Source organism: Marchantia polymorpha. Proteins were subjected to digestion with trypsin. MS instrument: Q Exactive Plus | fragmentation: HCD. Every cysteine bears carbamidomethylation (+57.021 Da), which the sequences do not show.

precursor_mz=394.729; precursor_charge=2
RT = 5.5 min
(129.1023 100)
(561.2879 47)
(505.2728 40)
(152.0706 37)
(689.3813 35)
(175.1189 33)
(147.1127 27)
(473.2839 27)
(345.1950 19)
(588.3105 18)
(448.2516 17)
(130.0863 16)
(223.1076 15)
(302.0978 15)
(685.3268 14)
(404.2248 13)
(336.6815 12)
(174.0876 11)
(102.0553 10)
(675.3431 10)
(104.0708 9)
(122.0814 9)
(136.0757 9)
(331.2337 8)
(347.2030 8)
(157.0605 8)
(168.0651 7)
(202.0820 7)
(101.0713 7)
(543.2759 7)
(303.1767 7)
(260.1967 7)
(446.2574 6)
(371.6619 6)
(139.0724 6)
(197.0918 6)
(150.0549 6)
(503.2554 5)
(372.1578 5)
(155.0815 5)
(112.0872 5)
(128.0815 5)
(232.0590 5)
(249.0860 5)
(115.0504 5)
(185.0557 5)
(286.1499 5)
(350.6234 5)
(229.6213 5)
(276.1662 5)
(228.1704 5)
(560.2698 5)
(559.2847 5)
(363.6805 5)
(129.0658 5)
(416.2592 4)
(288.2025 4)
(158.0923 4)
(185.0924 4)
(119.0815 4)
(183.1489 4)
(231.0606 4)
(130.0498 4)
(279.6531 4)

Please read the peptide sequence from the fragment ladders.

The precursor has m/z 394.729 and charge 2+, which gives a neutral mass of 787.443 Da.

y series (read from the C-terminus; start 19.018, water plus a proton):
y1 147.1127: +128.0949 = K
y2 260.1967: +113.0840 = L/I
y3 331.2337: +71.0370 = A
y4 446.2574: +115.0237 = D
y5 561.2879: +115.0305 = D
y6 689.3813: +128.0934 = K
MH+ minus the last y ion: 99.07 = V

The peptide matched here is VKDDALK; its mass is calculated as 787.444 Da. The masses do not tell L from I, so that choice is not read from the ladders.

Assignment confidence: almost certain
Matched peaks:
| m/z | ion |
|---|---|
| 147.1127 | y1 |
| 260.1967 | y2 |
| 331.2337 | y3 |
| 446.2574 | y4 |
| 561.2879 | y5 |
| 689.3813 | y6 |
| 345.1950 | y6++ |
| 228.1704 | b2 |
| 129.1023 | y1-H2O |
| 130.0863 | y1-NH3 |
| 543.2759 | y5-H2O |
| 336.6815 | y6-NH3++ |
| 302.0978 | int DDA |